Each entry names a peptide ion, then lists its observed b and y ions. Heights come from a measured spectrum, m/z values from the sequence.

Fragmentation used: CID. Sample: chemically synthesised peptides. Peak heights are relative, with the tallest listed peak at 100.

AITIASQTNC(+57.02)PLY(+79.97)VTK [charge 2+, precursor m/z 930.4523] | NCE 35
(1175.517, 100%) "y9"
(800.395, 84%) "y6"
(1390.607, 73%) "y11"
(960.426, 61%) "y7"
(1074.469, 54%) "y8"
(1513.676, 48%) "b13"
(1461.644, 40%) "y12"
(1060.509, 36%) "b10"
(347.229, 35%) "y3"
(838.392, 32%) "y14²⁺"
(590.259, 31%) "y4"
(787.868, 30%) "y13²⁺"
(900.479, 24%) "b9"
(1612.744, 24%) "b14"
(786.436, 17%) "b8"
(470.297, 16%) "b5"
(685.388, 15%) "b7"
(1270.646, 14%) "b12"
(695.807, 9%) "y11²⁺"
(399.260, 8%) "b4"
(1713.792, 8%) "b15"
(286.176, 5%) "b3"
(557.329, 5%) "b6"
(731.326, 5%) "y12²⁺"
(894.934, 5%) "y15²⁺"
(1157.562, 5%) "b11"
(588.262, 4%) "y9²⁺"
(703.343, 3%) "y5"
(1303.575, 3%) "y10"
(1574.728, 2%) "y13"
(537.738, 1%) "y8²⁺"

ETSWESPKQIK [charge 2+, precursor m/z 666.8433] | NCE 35
(700.435, 100%) "y6"
(551.798, 95%) "y9²⁺"
(613.403, 75%) "y5"
(829.478, 70%) "y7"
(602.322, 55%) "y10²⁺"
(508.282, 30%) "y8²⁺"
(1186.574, 25%) "b10"
(593.791, 20%) "b10²⁺"
(633.251, 20%) "b5"
(1015.557, 20%) "y8"
(260.197, 15%) "y2"
(388.255, 15%) "y3"
(1102.589, 15%) "y9"
(415.243, 10%) "y7²⁺"
(516.350, 10%) "y4"
(537.249, 10%) "b9²⁺"
(1073.490, 10%) "b9"
(504.209, 5%) "b4"
(945.431, 5%) "b8"

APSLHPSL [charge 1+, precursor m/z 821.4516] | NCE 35
(506.272, 100%) "b5"
(653.362, 9%) "y6"
(453.246, 7%) "y4"
(690.357, 7%) "b7"
(316.187, 6%) "y3"
(566.330, 4%) "y5"
(603.325, 4%) "b6"
(369.213, 2%) "b4"
(750.414, 2%) "y7"